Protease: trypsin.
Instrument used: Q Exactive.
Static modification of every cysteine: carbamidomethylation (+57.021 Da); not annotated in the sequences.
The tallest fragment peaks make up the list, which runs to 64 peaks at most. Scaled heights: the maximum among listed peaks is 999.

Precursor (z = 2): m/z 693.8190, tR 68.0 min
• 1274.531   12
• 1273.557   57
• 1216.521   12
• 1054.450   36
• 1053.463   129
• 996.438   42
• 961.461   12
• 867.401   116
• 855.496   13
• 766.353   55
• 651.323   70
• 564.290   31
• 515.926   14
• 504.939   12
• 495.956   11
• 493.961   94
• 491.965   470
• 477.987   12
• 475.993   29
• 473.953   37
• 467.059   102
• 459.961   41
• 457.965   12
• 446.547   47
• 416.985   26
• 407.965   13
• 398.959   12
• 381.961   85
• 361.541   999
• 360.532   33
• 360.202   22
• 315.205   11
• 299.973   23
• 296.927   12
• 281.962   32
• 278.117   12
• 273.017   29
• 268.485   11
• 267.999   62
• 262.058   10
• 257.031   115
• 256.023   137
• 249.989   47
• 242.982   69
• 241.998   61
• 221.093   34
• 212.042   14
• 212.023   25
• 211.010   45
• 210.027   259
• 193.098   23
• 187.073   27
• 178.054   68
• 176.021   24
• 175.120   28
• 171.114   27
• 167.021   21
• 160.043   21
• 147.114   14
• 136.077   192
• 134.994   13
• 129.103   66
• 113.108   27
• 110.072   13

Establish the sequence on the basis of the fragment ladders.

The precursor m/z of 693.8190 at charge 2+ translates to a neutral mass of 1385.623 Da.

y ions: C-terminus first, starting mass water plus a proton (19.018):
y1 175.120: +156.102 = R
y? 360.202: +185.082 = a gap that may be A + N, or G + Q (this step gives no order)
y? 564.290: +204.088 = a gap that may be F + G (this step gives no order)
y? 651.323: +87.033 = S
y? 766.353: +115.030 = D
y? 867.401: +101.048 = T
y? 996.438: +129.037 = E
y? 1053.463: +57.025 = G
y? 1216.521: +163.058 = Y
y? 1273.557: +57.036 = G
The whole peptide (MH+) lies 113.07 above the last y ion, matching L/I

Partial sequence: LGYGETDS[gap 204.088][gap 185.082]R. Read L as L or I.

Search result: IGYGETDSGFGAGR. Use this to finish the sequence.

204.088: GF, 204.090 by calculation
185.082: GAG, 185.080 by calculation
Whole peptide: calculated 1385.621 Da, measured 1385.623.

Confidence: confident
Annotated peaks:
| m/z | ion |
|---|---|
| 136.08 | immonium Y |
| 1053.46 | y11 |
| 867.40 | y9 |
| 651.32 | y7 |
| 1273.56 | y13 |
| 766.35 | y8 |
| 996.44 | y10 |
| 564.29 | y6 |
| 175.12 | y1 |
| 171.11 | b2 |
| 360.20 | y4 |
| 1216.52 | y12 |